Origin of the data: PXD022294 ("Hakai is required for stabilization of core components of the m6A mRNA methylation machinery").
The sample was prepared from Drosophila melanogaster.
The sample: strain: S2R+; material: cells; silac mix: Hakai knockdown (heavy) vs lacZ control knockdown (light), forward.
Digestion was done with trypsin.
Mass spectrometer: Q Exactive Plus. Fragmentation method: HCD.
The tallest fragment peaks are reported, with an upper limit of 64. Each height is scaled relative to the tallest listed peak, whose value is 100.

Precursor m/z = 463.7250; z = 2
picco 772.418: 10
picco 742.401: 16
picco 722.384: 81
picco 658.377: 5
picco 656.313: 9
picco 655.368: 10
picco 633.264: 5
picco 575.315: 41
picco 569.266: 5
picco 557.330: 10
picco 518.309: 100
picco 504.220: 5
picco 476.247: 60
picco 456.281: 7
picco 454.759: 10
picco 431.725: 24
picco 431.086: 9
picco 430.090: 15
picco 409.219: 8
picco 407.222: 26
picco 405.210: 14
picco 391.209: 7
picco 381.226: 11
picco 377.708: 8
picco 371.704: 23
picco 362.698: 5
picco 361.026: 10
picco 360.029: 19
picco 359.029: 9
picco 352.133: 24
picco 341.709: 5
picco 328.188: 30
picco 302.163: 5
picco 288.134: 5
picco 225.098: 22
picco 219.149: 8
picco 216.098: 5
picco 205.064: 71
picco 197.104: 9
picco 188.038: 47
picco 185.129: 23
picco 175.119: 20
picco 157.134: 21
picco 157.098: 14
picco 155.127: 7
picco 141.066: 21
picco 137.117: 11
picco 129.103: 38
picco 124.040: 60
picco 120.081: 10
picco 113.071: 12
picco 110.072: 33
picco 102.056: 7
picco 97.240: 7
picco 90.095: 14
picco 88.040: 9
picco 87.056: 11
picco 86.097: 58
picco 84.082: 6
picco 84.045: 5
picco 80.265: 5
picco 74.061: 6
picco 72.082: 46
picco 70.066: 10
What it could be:
  GM[Oxidation]FVATER: 0.99
Chemical formula: C39H63N11O13S | Theoretical neutral mass: 925.4328 Da | Precursor error: +2.9 ppm | Intensity explained: 35% | Backbone bonds with an ion: 5 of 7 | Measured neutral mass: 925.435 Da | Residues the ladder does not order: G1-M2, T6-E7
Fragment assignments: 175.12 [y1], 405.21 [y3], 476.25 [y4], 575.32 [y5], 722.38 [y6], 205.06 [b2], 352.13 [b3], 141.07 [b2-CH4SO], 288.13 [b3-CH4SO], 431.73 [prec-CH4SO²⁺], 72.08 [immonium V], 74.06 [immonium T], 84.05 [immonium E-H2O], 102.06 [immonium E], 120.08 [immonium F]